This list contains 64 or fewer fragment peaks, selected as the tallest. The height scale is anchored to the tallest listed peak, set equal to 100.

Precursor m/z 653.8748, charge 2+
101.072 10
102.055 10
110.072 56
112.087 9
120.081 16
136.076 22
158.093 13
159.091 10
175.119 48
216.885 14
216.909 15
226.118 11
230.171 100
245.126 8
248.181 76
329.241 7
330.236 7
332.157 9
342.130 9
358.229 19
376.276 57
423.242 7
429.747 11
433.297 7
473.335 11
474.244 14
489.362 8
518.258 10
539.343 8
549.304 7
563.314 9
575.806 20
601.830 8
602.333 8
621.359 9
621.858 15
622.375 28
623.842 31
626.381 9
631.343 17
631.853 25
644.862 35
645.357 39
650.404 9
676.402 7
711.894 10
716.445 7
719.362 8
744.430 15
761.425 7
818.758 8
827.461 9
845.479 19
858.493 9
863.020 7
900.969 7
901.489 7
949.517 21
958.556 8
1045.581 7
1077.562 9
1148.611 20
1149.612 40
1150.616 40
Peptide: [TMT6plex]-QC[Carbamidomethyl]LLTLSSR, 0.99
Modifications: a TMT 6/10/11-plex tag on the N-terminus and carbamidomethylation on C2 | Molecular formula: C52[13C]4H100N15[15N]O17S | Mass error: +5.6 ppm | Matched intensity: 37% | Taxon: Rattus norvegicus
Peak assignments: y1 +R at 175.119 | y5 at 563.314 | y6 +L at 676.402 | y8 +C[Carbamidomethyl]L at 949.517 | b1 +[TMT6plex]-Q at 358.229 | b2 +C[Carbamidomethyl] at 518.258 | b3 +L at 631.343 | b4 +L at 744.430 | b5 +T at 845.479 | b6 +L at 958.556 | b7 +S at 1045.581 | y1-17 at 158.093 | y2-17 at 245.126 | y3-17 at 332.157 | b5-18 at 827.461 | a1 at 330.236 | precursor-18^2 at 644.862 | precursor-17^2 at 645.357 | immonium Q at 101.072 | immonium R-17 at 112.087 | tag ion at 230.171

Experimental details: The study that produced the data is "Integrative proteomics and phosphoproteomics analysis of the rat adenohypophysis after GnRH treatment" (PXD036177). Sample source (organism): Rattus norvegicus. Sample details: material: adenohypophysis; multiplexed conditions: negative control and GnRH (gonadorelin) treated. Peptides were generated by digestion with trypsin. MS/MS on Q Exactive HF, fragmentation by HCD.